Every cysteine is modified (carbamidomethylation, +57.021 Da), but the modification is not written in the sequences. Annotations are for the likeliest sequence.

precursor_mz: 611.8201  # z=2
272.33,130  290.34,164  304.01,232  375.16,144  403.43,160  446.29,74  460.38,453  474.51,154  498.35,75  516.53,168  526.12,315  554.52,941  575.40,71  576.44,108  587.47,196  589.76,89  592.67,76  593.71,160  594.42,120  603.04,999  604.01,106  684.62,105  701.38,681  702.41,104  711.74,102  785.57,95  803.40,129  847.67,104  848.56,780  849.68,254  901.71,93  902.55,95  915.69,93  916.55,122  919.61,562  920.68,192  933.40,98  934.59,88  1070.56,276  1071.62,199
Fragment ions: 290.34 is y2 +HK[+6.0201], 403.43 is y3 +I, 516.53 is y4 +L, 587.47 is y5 +A, 701.38 is y6 +N, 848.56 is y7 +F, 919.61 is y8 +A, 460.38 is y8 2+, 526.12 is y9 2+ +M, 554.52 is y10 2+ +G, 304.01 is b3 +DGM, 375.16 is b4 +A, 933.40 is b9, 1070.56 is b10 +H, 272.33 is y2-H2O, 498.35 is y4-H2O, 902.55 is y8-NH3, 803.40 is b8-NH3, 916.55 is b9-NH3, 603.04 is p-H2O 2+, 702.41 is y6 iso1, 849.68 is y7 iso1, 920.68 is y8 iso1, 1071.62 is b10 iso1
Top candidate: DGMAFNALIHK[+6.0201] 99%
Modified residues: a heavy SILAC label on K11; Chemical formula: C48[13C]6H85N15O15S; Theoretical neutral mass: 1221.6272 Da; Mass error: -1.2 ppm; Bonds covered: 10 of 10; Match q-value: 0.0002; Precursor neutral mass: 1221.626 Da

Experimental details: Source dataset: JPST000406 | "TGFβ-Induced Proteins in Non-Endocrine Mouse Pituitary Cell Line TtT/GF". Species sampled: Mus musculus. Cleavage enzyme: trypsin. The instrument in this experiment was LTQ Orbitrap. The fragment scans are low resolution (about ±0.5 m/z).